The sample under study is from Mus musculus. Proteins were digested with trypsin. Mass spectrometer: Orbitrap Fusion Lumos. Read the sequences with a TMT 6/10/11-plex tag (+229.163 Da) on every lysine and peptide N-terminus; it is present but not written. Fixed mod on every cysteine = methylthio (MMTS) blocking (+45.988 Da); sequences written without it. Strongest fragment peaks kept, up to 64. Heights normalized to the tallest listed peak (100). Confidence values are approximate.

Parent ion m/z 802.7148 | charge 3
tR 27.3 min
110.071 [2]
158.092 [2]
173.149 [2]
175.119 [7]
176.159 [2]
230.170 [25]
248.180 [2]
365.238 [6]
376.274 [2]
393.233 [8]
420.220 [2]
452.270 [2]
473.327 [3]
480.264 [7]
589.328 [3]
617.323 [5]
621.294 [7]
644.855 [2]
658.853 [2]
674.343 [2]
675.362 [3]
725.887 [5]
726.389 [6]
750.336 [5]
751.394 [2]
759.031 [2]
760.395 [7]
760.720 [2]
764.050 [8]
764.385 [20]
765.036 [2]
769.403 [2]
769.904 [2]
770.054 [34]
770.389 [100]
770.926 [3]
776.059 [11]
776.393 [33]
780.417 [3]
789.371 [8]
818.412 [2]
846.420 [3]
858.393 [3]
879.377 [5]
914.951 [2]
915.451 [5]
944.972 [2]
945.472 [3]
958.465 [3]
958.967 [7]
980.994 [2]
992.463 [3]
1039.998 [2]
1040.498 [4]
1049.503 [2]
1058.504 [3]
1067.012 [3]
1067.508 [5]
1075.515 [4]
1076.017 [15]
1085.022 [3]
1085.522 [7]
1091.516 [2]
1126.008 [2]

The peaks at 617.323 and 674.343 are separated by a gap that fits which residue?
The distance between the peaks is 57.020, which fits the residue mass of glycine (G), 57.021.

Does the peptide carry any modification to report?
Yes. Modification list: phosphorylation on S6.

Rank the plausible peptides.
YSHGDS(+79.97)TKLEESNASSR (95%)

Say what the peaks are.
175.119 is y1, 420.220 is y4, 621.294 is y6, 750.336 is y7, 879.377 is y8, 992.463 is y9, 675.362 is y10(2+), 725.887 is y11(2+), 393.233 is b1, 480.264 is b2, 617.323 is b3, 674.343 is b4, 789.371 is b5, 764.385 is b9(2+), 158.092 is y1-17, 760.395 is y12-98(2+), 846.420 is y14-98(2+), 914.951 is y15-98(2+), 958.465 is y16-98(2+), 858.393 is b6-98, 658.853 is b8-98(2+), 944.972 is b13-98(2+), 365.238 is a1, 452.270 is a2, 589.328 is a3, 770.054 is parent-98(3+), 110.071 is immonium H, 230.170 is intact tag, 726.389 is y11(2+)+i, 915.451 is y15-98(2+)+i, 945.472 is b13-98(2+)+i

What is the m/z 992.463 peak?
m/z 992.463 = y9; the last 9 residues (LEESNASSR), charge 1+.